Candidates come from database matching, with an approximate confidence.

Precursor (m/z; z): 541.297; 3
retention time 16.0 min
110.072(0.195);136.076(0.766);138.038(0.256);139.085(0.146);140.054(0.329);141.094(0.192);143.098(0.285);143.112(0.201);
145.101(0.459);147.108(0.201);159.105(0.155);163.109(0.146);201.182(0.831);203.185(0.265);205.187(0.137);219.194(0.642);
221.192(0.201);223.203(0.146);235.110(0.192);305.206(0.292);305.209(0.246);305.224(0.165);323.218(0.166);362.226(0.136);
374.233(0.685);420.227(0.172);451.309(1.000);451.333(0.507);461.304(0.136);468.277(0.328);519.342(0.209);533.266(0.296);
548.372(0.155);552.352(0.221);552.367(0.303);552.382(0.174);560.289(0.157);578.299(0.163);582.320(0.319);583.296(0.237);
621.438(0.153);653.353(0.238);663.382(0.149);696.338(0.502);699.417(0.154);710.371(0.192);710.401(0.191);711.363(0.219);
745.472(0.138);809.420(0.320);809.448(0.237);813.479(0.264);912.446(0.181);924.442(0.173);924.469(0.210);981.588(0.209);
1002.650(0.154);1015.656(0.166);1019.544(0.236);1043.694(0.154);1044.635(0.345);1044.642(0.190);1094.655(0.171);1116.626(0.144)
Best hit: [iTRAQ8plex]-YNAGVNFTK[iTRAQ8plex]
Match confidence: 0.99
Modified residues: an iTRAQ 8-plex tag on the N-terminus and an iTRAQ 8-plex tag on K9 | Elemental formula: C60[13C]14H116N18[15N]2O20 | Calculated mass: 1620.9085 Da | Intensity explained: 17% | Backbone bonds with an ion: 6 of 8 | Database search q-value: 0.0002 | Neutral mass: 1620.869 Da
Peak annotations:
552.367	y2+
813.479	y4+
468.277	b1+
582.320	b2+
653.353	b3+
710.371	b4+
809.448	b5+
136.076	immonium Y
305.209	tag ion

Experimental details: Sample source (organism): Arachis hypogaea. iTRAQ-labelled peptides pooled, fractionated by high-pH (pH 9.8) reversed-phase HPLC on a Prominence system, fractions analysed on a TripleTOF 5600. The sample: run type: fraction series; material: shell; extract: high-pH reversed-phase peptide fraction; itraq channels: mixed treatment conditions. Proteolysis was carried out with trypsin. Instrument used: TripleTOF 5600.